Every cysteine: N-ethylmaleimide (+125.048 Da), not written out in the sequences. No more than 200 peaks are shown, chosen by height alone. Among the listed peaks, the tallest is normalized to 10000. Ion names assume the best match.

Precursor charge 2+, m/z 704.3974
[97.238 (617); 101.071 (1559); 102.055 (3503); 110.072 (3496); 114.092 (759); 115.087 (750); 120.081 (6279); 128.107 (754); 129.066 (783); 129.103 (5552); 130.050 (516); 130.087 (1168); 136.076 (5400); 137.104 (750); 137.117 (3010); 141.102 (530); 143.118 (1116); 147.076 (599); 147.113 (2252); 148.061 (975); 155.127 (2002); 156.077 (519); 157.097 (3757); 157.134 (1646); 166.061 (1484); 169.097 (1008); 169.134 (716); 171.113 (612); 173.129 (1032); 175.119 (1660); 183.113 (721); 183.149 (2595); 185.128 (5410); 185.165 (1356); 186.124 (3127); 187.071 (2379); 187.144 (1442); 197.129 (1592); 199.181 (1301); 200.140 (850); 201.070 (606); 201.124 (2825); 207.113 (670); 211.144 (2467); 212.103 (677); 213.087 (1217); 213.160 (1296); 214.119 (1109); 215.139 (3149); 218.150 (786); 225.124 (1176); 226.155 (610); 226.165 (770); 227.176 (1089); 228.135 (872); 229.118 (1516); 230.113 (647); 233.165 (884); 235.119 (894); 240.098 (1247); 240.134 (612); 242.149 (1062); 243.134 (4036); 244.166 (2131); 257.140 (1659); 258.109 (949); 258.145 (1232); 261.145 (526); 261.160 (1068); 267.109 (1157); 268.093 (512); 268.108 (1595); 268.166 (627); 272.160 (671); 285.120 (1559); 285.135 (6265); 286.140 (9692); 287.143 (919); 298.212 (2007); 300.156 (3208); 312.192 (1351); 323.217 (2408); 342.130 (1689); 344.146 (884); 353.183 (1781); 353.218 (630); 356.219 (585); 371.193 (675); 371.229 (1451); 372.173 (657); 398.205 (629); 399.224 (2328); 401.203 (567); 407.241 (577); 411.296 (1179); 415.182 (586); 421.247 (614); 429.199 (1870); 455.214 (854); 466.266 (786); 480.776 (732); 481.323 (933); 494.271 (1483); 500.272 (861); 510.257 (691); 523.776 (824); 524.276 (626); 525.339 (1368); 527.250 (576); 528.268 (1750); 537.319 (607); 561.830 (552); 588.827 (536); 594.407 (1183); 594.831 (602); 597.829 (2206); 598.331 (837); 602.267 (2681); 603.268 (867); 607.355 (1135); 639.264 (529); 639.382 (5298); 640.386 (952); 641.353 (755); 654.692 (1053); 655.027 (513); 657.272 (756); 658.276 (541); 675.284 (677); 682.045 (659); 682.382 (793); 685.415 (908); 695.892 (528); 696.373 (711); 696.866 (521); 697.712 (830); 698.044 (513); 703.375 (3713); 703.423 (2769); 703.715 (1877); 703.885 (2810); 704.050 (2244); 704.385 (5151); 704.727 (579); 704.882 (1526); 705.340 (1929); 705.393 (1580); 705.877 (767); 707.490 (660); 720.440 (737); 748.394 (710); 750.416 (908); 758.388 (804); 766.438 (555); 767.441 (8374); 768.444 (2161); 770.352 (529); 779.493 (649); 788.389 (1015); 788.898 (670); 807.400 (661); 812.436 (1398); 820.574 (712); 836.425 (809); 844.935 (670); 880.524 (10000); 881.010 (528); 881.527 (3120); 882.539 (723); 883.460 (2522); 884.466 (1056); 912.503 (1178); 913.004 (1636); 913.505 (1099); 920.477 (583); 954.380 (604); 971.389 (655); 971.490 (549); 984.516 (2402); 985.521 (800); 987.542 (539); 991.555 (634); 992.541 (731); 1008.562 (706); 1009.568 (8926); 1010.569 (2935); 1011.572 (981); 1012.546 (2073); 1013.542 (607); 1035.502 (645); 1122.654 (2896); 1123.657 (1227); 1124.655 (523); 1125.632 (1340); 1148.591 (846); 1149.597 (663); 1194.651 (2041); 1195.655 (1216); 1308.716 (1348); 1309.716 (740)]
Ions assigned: y1 +R(+10.01) at 185.128; y2 +L at 298.212; y3 +L at 411.296; y4 +N at 525.339; y5 +N at 639.382; y6 +Q at 767.441; y7 +L at 880.524; y8 +E at 1009.568; y9 +L at 1122.654; y9^2 at 561.830; y11 +GE at 1308.716; b2 +VG at 157.097; b3 +E at 286.140; b4 +L at 399.224; b5 +E at 528.268; b6 +L at 641.353; b8 +QN at 883.460; y6-NH3 at 750.416; y8-H2O at 991.555; y8-NH3 at 992.541; b5-H2O at 510.257; a2 at 129.103; a4 at 371.229; a5 at 500.272; int GEL at 300.156; int ELQ-H2O at 353.183; int LEL at 356.219; int ELQ at 371.193; int GELE at 429.199; immonium Q at 101.071; immonium E at 102.055; b3 iso1 at 287.143; y5 iso1 at 640.386; y6 iso1 at 768.444; y7 iso1 at 881.527; b8 iso1 at 884.466; y8 iso1 at 1010.569; y8 iso2 at 1011.572; y9 iso1 at 1123.657; y9 iso2 at 1124.655; y11 iso1 at 1309.716
First choice: VGELELQNNLLR(+10.01)
ID confidence: firm
Molecular formula: C54[13C]6H104N14[15N]4O20
Theoretical neutral mass: 1406.7757 Da
Explained intensity: 35%
Bonds covered: 11 of 11
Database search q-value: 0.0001
Measured neutral mass: 1406.780 Da

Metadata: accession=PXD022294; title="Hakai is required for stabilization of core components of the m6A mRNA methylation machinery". The sample was obtained from Drosophila melanogaster. Experimental condition: strain: S2R+; material: cells; silac mix: Hakai knockdown (heavy) vs lacZ control knockdown (light), forward. Proteolysis was carried out with trypsin. Recorded with HCD fragmentation (instrument: Q Exactive Plus).